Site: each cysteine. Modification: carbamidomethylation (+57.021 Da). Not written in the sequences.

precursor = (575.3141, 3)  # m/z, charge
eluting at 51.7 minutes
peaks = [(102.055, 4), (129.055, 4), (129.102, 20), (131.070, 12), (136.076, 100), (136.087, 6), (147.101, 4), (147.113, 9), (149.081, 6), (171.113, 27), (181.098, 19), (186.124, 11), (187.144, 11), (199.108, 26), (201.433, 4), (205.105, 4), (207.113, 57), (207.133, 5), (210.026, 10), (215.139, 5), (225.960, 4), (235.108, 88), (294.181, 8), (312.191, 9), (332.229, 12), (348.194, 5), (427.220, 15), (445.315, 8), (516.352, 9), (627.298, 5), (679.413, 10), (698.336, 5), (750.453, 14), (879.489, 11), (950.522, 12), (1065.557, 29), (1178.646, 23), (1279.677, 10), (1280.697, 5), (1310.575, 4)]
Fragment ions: 147.113 (y1), 332.229 (y3), 445.315 (y4), 516.352 (y5), 679.413 (y6), 750.453 (y7), 879.489 (y8), 950.522 (y9), 1065.557 (y10), 1178.646 (y11), 1279.677 (y12), 235.108 (b2), 348.194 (b3), 129.102 (y1-H2O), 207.113 (a2), 171.113 (internal IG), 181.098 (internal PT-H2O), 186.124 (internal GK), 187.144 (internal TI-CO), 199.108 (internal PT), 215.139 (internal TI), 294.181 (internal IPT-H2O), 312.191 (internal IPT), 427.220 (internal PTID), 627.298 (internal PTIDAE), 102.055 (imm. E), 136.076 (imm. Y)
Top candidate: YAIPTIDAEAYAIGKK
Confidence in the match: 99%
Mods: none; Calculated monoisotopic mass: 1722.9192 Da; Precursor error: +0.7 ppm; Backbone bonds with an ion: 13 of 15; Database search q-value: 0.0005; Protein: E3 ubiquitin-protein ligase RBBP6 (RBBP6, Q7Z6E9); Taxon: Homo sapiens; Precursor neutral mass: 1722.920 Da; Stretches of unproven order: Y1-A2, G14-K15

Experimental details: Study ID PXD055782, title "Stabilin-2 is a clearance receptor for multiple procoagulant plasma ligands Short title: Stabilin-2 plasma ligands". The sample analysed here came from Homo sapiens. The sample was digested using trypsin. Fragmentation by HCD; spectra measured on Q Exactive.